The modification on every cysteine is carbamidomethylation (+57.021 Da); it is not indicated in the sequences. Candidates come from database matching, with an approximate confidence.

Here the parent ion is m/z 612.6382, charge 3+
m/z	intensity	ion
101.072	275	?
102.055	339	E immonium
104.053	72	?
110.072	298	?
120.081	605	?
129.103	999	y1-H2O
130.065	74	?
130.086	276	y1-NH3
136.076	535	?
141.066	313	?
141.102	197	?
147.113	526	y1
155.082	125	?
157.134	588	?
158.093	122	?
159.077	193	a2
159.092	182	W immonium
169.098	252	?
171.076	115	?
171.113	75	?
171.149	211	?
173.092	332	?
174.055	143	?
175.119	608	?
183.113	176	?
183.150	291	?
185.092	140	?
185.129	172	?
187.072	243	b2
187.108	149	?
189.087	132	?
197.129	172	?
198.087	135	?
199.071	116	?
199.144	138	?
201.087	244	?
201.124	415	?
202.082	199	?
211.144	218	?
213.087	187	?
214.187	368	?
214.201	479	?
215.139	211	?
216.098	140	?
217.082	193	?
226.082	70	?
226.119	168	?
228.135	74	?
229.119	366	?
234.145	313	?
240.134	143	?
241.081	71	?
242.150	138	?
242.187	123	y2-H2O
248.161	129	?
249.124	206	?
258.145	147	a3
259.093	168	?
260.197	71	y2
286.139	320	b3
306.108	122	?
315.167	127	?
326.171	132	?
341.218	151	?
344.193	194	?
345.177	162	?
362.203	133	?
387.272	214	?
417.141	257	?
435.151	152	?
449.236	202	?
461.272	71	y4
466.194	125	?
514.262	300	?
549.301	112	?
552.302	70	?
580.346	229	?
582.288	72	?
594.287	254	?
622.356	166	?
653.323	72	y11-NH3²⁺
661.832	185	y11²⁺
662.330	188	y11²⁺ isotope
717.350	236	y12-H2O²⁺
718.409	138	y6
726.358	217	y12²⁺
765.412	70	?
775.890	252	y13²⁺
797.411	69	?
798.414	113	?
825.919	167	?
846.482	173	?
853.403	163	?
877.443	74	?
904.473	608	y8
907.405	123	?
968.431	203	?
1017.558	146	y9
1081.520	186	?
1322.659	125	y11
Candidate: ADVVESW[Dioxidation]IGEKENSLK (good)
Elemental formula: C79H126N20O30
Theoretical neutral mass: 1834.8949 Da
Bonds covered: 10 of 15
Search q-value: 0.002

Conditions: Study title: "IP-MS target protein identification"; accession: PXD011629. Experimental condition: material: SDS-PAGE gel band of immunoprecipitate; treatment: immunoprecipitation with monoclonal antibody; extract: antibody pull-down, in-gel digest. The digest was prepared with trypsin. Precursor fragmentation: HCD.